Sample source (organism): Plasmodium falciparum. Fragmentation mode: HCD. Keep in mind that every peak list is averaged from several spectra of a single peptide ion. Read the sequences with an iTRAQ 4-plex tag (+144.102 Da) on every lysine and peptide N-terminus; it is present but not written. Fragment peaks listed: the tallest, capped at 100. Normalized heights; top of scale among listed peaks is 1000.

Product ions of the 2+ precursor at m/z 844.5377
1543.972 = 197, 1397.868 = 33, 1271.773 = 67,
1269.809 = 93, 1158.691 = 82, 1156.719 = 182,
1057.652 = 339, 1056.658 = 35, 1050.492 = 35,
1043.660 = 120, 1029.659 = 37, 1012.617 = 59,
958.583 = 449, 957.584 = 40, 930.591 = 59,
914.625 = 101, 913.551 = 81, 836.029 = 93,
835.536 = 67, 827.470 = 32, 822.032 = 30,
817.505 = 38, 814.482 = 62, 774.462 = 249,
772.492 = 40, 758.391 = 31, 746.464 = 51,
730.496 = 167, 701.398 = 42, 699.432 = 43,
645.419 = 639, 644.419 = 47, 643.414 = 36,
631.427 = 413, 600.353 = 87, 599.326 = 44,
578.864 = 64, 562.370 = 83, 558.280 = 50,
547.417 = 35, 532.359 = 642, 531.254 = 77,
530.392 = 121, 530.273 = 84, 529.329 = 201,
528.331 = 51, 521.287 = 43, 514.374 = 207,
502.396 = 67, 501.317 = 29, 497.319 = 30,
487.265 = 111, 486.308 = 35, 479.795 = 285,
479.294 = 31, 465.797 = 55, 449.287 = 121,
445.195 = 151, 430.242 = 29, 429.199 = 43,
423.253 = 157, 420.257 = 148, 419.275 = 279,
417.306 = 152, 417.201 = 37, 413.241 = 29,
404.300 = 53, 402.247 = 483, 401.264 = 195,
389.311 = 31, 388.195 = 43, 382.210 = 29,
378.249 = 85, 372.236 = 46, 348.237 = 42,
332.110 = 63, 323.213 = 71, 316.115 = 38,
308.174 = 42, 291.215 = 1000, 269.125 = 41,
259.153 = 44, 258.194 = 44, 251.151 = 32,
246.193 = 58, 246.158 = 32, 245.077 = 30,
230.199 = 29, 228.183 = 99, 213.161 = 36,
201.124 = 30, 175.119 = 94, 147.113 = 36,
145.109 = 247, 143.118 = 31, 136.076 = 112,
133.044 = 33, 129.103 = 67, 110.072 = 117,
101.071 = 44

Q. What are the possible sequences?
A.
* KIDEALVVLQK | 99%

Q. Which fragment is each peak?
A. 291.22 [y(1)], 419.28 [y(2)], 532.36 [y(3)], 631.43 [y(4)], 730.50 [y(5)], 914.63 [y(7)], 1043.66 [y(8)], 1158.69 [y(9)], 1271.77 [y(10)], 417.31 [b(1)], 530.39 [b(2)], 645.42 [b(3)], 774.46 [b(4)], 423.25 [b(5) 2+], 958.58 [b(6)], 479.80 [b(6) 2+], 1057.65 [b(7)], 529.33 [b(7) 2+], 1156.72 [b(8)], 578.86 [b(8) 2+], 1269.81 [b(9)], 1397.87 [b(10)], 699.43 [b(10) 2+], 401.26 [y(2)-H2O], 402.25 [y(2)-NH3], 389.31 [a(1)], 502.40 [a(2)], 746.46 [a(4)], 930.59 [a(6)], 1029.66 [a(7)], 835.54 [p-H2O 2+], 836.03 [p-NH3 2+], 213.16 [internal LV], 245.08 [internal DE], 316.12 [internal DEA], 413.24 [internal EALV], 429.20 [internal IDEA], 101.07 [imm. Q], 145.11 [tag ion]

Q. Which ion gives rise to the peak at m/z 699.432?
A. That peak, m/z 699.432, is b(10) 2+: the first 10 residues (KIDEALVVLQ), charge 2+.

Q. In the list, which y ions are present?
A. y1, y2, y3, y4, y5, y7, y8, y9 and y10.

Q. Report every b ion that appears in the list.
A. b1, b2, b3, b4, b5, b6, b7, b8, b9 and b10.